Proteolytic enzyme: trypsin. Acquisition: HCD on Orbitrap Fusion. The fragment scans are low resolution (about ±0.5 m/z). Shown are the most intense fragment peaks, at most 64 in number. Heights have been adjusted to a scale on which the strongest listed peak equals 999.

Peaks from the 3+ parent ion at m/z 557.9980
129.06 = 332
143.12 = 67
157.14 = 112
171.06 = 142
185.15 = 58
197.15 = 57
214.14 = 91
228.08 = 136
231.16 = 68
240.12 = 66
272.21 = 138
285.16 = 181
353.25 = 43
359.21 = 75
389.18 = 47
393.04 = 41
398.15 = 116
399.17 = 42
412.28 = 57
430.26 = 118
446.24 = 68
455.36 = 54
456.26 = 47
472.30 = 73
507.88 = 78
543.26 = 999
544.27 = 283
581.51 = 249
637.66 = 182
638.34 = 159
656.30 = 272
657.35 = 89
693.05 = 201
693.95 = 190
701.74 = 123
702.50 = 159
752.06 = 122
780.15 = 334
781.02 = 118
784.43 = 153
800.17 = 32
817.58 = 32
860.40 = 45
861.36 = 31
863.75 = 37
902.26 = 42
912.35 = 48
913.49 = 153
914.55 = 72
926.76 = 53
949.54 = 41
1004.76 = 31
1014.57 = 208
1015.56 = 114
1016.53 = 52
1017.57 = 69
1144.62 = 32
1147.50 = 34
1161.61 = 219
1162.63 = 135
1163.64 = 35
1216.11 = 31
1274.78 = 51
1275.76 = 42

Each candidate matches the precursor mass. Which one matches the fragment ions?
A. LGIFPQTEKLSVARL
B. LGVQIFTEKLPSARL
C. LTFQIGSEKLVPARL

Which one? B, LGVQIFTEKLPSARL.

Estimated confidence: high, 99%
Matched peaks: {"143.12": "a2", "171.06": "b2", "272.21": "y5++", "359.21": "y3", "398.15": "b4", "399.17": "b4 isotope", "446.24": "y4", "507.88": "y9++", "543.26": "y5", "544.27": "y5 isotope", "581.51": "y10++", "637.66": "y11++", "656.30": "y6", "693.05": "b13++ or y12-H2O++", "701.74": "y12++", "780.15": "y14++", "784.43": "y7", "913.49": "y8", "914.55": "y8 isotope", "1014.57": "y9", "1015.56": "y9 isotope", "1016.53": "b9", "1144.62": "y10-NH3", "1161.61": "y10", "1162.63": "y10 isotope", "1274.78": "y11", "1275.76": "y11 isotope"}